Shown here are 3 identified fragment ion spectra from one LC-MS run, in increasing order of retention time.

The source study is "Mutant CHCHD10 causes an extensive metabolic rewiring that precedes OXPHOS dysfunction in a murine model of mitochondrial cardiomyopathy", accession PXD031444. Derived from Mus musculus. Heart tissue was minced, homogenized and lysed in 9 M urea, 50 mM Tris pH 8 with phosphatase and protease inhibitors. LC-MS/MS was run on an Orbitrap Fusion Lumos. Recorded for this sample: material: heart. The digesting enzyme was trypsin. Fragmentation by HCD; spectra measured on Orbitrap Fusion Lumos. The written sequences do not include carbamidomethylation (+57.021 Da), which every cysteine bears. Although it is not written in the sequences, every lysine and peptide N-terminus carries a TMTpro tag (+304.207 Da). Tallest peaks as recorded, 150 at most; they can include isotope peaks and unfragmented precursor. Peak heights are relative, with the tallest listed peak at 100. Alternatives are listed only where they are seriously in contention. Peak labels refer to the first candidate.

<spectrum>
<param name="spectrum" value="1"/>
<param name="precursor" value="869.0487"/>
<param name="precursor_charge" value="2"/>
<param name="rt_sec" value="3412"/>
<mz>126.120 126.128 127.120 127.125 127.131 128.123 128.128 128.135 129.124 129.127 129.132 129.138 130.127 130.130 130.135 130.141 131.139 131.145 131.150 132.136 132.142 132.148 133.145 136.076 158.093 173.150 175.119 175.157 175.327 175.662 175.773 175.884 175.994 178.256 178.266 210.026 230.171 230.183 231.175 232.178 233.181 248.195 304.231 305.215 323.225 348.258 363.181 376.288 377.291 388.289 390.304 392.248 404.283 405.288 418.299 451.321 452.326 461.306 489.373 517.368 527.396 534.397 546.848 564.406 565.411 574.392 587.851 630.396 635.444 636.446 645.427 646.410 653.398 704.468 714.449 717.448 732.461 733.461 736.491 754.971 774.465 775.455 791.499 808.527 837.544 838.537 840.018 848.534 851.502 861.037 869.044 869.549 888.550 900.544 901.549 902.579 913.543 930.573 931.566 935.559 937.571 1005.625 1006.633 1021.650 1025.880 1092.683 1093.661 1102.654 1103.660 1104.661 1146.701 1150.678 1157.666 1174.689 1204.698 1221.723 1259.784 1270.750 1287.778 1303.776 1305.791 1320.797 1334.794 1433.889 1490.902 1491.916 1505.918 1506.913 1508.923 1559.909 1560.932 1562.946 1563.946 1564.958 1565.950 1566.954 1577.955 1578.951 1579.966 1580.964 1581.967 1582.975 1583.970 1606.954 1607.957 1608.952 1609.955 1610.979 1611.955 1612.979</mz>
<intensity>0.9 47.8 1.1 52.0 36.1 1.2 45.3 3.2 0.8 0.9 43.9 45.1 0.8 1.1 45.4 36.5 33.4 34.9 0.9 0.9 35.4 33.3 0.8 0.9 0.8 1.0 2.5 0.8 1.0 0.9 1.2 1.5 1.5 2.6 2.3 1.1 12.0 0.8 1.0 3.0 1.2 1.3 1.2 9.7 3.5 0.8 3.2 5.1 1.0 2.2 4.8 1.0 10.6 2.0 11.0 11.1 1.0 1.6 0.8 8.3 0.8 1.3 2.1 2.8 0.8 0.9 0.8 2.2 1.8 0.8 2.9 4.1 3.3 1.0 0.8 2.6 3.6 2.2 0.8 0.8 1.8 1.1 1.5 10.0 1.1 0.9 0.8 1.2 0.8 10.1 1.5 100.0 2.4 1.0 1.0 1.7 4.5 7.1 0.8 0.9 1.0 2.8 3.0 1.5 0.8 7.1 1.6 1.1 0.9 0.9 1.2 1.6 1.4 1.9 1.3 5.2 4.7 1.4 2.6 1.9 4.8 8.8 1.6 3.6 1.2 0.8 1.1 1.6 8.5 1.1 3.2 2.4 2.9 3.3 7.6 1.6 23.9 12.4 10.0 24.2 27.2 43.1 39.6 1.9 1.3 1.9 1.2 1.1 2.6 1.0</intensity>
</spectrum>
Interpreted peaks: 451.321 = y1; 564.406 = y2; 635.444 = y3; 736.491 = y4; 837.544 = y5; 1005.625 = y7; 404.283 = b1; 517.368 = b2; 645.427 = b3; 732.461 = b4; 900.544 = b6; 1102.654 = b8; 714.449 = b4-H2O; 376.288 = a1; 489.373 = a2; 704.468 = a4; 869.044 = p 2+; 305.215 = tag ion; 126.120 = reporter; 126.128 = reporter; 127.120 = reporter; 127.125 = reporter; 127.131 = reporter; 128.123 = reporter; 128.128 = reporter; 128.135 = reporter; 129.127 = reporter; 129.132 = reporter; 129.138 = reporter; 130.130 = reporter; 130.135 = reporter; 130.141 = reporter; 131.139 = reporter; 131.145 = reporter; 131.150 = reporter; 132.136 = reporter; 132.142 = reporter; 132.148 = reporter; 133.145 = reporter; 377.291 = a1 13C; 405.288 = b1 13C; 452.326 = y1 13C; 565.411 = y2 13C; 636.446 = y3 13C; 733.461 = b4 13C; 901.549 = b6 13C; 1006.633 = y7 13C; 1103.660 = b8 13C; 1104.661 = b8 13C2
Putative peptide: VLQSPATTALK 0.90
Source protein: Polyribonucleotide nucleotidyltransferase 1, mitochondrial (Pnpt1, Q8K1R3)
Likely also present: LVEAGRPFIK (2+, m/z 869.55): 646.410 = b3; 717.448 = b4; 774.465 = b5; 808.527 = y4; 930.573 = b6; 1021.650 = y6; 1092.683 = y7; 1174.689 = b8; 1221.723 = y8; 1287.778 = b9; 1320.797 = y9

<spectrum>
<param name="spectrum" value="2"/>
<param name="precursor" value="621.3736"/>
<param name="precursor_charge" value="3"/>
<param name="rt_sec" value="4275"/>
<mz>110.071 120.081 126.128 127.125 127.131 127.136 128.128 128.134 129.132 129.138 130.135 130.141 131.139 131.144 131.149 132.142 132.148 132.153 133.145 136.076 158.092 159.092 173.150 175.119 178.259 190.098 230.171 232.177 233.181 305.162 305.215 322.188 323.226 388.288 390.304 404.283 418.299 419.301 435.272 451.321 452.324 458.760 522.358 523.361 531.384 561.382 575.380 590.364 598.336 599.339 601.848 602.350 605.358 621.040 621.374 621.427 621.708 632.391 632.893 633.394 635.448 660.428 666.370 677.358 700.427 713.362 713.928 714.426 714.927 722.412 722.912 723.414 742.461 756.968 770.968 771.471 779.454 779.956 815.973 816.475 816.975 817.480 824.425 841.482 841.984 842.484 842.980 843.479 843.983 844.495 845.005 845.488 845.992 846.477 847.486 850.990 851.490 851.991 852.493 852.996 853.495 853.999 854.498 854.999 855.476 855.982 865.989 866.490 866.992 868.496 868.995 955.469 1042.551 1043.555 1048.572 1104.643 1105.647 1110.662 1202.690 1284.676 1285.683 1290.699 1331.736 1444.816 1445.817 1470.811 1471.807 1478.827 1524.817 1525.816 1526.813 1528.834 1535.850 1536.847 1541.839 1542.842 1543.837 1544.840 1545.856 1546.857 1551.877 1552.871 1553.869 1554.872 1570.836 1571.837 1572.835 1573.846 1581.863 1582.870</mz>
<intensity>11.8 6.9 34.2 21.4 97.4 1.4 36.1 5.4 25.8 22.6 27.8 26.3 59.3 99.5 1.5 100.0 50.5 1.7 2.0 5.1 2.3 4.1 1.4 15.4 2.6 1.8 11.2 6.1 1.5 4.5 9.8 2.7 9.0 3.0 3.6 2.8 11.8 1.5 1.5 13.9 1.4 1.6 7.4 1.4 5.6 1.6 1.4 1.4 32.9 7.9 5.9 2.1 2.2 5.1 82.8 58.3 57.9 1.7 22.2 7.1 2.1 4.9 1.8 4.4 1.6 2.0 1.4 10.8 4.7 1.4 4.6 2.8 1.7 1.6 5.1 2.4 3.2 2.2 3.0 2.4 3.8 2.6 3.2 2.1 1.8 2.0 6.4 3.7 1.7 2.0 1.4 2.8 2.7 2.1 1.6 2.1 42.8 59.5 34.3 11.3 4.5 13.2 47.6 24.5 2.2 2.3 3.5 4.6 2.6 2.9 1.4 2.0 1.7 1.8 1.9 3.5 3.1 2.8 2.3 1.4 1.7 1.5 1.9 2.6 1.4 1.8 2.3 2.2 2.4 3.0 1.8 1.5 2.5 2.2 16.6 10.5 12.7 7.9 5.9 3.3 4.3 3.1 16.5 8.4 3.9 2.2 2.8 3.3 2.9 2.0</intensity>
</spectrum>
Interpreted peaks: 175.119 = y1; 322.188 = y2; 435.272 = y3; 598.336 = y4; 713.362 = y5; 1202.690 = y7; 601.848 = y7 2+; 1331.736 = y8; 666.370 = y8 2+; 1444.816 = y9; 722.912 = y9 2+; 418.299 = b1; 531.384 = b2; 660.428 = b3; 575.380 = b5 2+; 632.893 = b6 2+; 714.426 = b7 2+; 770.968 = b8 2+; 844.495 = b9 2+; 158.092 = y1-NH3; 305.162 = y2-NH3; 390.304 = a1; 621.374 = p 3+; 605.358 = int. GKD; 120.081 = F immonium; 136.076 = Y immonium; 305.215 = tag ion; 126.128 = reporter; 127.125 = reporter; 127.131 = reporter; 127.136 = reporter; 128.128 = reporter; 128.134 = reporter; 129.132 = reporter; 129.138 = reporter; 130.135 = reporter; 130.141 = reporter; 131.139 = reporter; 131.144 = reporter; 131.149 = reporter; 132.142 = reporter; 132.148 = reporter; 132.153 = reporter; 133.145 = reporter; 419.301 = b1 13C; 599.339 = y4 13C; 602.350 = y7 2+ 13C; 621.708 = p 3+ 13C; 633.394 = b6 2+ 13C; 714.927 = b7 2+ 13C; 723.414 = y9 2+ 13C; 771.471 = b8 2+ 13C; 1445.817 = y9 13C
Putative peptide: LLEGKDYIFR 0.99
Source protein: Titin (Ttn, A2ASS6)

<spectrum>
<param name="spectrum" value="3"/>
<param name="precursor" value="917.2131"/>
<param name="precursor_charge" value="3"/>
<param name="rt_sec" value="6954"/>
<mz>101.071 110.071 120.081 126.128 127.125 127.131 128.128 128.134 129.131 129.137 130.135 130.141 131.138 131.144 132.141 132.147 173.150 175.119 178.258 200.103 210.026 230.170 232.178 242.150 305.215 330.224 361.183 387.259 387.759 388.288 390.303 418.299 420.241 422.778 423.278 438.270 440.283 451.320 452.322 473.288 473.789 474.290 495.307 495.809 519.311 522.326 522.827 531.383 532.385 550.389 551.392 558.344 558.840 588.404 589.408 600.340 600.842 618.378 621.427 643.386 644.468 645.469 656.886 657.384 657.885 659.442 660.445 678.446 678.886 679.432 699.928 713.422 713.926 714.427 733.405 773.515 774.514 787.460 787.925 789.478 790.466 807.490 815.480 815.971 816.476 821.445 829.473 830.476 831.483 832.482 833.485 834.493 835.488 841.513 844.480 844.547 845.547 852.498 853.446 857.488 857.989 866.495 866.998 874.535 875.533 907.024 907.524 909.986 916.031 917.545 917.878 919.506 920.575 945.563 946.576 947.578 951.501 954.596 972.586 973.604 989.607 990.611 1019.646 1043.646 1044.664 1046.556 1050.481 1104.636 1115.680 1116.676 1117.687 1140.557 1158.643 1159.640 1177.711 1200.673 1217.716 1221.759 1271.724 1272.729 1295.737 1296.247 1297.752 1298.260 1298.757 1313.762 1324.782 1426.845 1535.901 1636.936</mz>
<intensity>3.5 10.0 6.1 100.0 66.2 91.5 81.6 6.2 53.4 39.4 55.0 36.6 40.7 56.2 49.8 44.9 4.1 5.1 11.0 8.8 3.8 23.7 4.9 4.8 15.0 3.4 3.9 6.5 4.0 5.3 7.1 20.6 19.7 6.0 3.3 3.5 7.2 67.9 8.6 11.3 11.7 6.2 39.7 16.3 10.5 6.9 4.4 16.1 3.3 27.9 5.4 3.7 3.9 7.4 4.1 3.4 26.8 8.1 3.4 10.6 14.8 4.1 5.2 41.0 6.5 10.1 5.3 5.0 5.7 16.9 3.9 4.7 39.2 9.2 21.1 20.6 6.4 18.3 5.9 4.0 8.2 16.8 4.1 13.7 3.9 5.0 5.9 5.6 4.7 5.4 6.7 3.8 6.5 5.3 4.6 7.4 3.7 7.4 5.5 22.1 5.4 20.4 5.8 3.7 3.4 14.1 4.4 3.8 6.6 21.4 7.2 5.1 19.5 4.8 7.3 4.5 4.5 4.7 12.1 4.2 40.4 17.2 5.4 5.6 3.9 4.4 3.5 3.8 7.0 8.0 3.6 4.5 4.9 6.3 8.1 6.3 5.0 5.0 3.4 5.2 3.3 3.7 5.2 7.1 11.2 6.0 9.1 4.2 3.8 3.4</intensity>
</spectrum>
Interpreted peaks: 175.119 = y1; 361.183 = y3; 989.607 = y6; 495.307 = y6 2+; 1104.636 = y7; 1217.716 = y8; 418.299 = b1; 531.383 = b2; 644.468 = b3; 773.515 = b4; 844.547 = b5; 1043.646 = b7; 874.535 = y5-H2O; 438.270 = y5-NH3 2+; 954.596 = b6-H2O; 390.303 = a1; 101.071 = Q immonium; 120.081 = F immonium; 305.215 = tag ion; 126.128 = reporter; 127.125 = reporter; 127.131 = reporter; 128.128 = reporter; 128.134 = reporter; 129.131 = reporter; 129.137 = reporter; 130.135 = reporter; 130.141 = reporter; 131.138 = reporter; 131.144 = reporter; 132.141 = reporter; 132.147 = reporter; 495.809 = y6 2+ 13C; 532.385 = b2 13C; 645.469 = b3 13C; 774.514 = b4 13C; 845.547 = b5 13C; 875.533 = y5-H2O 13C; 990.611 = y6 13C
Putative peptide: LLLEAQAATGFLLDPVKGER 0.99
Source protein: Plectin (Plec, Q9QXS1)